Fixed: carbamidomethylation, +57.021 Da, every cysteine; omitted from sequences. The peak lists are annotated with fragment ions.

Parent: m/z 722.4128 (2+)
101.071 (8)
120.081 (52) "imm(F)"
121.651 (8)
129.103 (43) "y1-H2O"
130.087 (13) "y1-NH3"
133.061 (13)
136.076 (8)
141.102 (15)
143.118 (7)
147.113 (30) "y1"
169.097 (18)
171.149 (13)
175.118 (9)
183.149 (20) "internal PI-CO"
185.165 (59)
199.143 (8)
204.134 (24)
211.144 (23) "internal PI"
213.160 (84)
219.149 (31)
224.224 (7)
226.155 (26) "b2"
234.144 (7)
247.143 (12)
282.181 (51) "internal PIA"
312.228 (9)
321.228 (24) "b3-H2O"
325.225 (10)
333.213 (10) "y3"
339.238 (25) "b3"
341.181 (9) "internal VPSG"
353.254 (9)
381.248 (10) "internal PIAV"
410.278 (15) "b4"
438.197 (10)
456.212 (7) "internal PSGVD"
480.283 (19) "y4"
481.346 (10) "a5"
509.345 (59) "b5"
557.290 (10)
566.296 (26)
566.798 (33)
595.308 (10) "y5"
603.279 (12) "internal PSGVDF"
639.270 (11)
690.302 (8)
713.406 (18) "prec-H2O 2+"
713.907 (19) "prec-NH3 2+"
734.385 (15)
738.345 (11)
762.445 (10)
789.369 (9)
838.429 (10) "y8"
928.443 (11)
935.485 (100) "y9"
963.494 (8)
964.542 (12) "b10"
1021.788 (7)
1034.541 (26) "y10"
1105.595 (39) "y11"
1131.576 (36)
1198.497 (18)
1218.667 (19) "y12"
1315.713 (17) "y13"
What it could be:
1) KPIAVPSGVDFSVK - 99%
Calculated monoisotopic mass: 1442.8133 Da | Explained intensity: 56% | Bonds covered: 10 of 13 | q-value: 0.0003 | Neutral mass: 1442.811 Da | Stretches of unproven order: S7-V9, S12-V13

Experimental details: Protease used: trypsin. Measured on Q Exactive HF (HCD).